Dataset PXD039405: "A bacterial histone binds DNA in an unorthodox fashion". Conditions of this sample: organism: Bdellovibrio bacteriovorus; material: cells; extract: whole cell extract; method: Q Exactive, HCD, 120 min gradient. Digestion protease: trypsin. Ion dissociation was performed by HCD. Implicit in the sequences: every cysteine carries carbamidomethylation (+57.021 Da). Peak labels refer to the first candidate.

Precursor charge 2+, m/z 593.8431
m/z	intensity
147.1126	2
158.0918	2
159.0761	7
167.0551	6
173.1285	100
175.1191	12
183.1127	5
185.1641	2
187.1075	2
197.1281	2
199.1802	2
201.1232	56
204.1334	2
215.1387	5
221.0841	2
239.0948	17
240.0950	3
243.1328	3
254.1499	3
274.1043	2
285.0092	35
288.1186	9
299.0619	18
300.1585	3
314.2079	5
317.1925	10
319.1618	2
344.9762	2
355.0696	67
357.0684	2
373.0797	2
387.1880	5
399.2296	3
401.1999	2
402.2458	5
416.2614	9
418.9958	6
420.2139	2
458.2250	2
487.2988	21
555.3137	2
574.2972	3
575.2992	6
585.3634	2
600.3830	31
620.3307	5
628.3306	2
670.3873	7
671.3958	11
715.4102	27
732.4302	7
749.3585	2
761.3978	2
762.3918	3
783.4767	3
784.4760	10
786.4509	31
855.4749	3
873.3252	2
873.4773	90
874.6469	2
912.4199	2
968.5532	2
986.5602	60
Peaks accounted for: 175.12 is y1 +R | 317.19 is y3 +AA | 416.26 is y4 +V | 487.30 is y5 +A | 600.38 is y6 +L | 715.41 is y7 +D | 786.45 is y8 +A | 873.48 is y9 +S | 986.56 is y10 +L | 201.12 is b2 +SI | 314.21 is b3 +L | 158.09 is y1-NH3 | 855.47 is y9-H2O | 968.55 is y10-H2O | 183.11 is b2-H2O | 173.13 is a2 | 274.10 is SAD internal | 387.19 is LSAD internal
Interpretation: SILSADLAVAAR, confident
Mods: none
Precursor mass error: -0.1 ppm
Intensity explained: 62%
Bonds covered: 9 of 11
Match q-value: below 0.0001
Protein: ABC transporter permease (B9G79_16605, A0A1Z3NC71)
Neutral mass: 1185.672 Da
Residues whose order the peaks leave open: S1-I2
Likely co-fragmented peptide: SAEIIGEVLPR, 2+, precursor 592.34. Ions: 159.08 is b2 | 288.12 is b3 | 401.20 is b4 | 670.39 is y6 | 783.48 is y7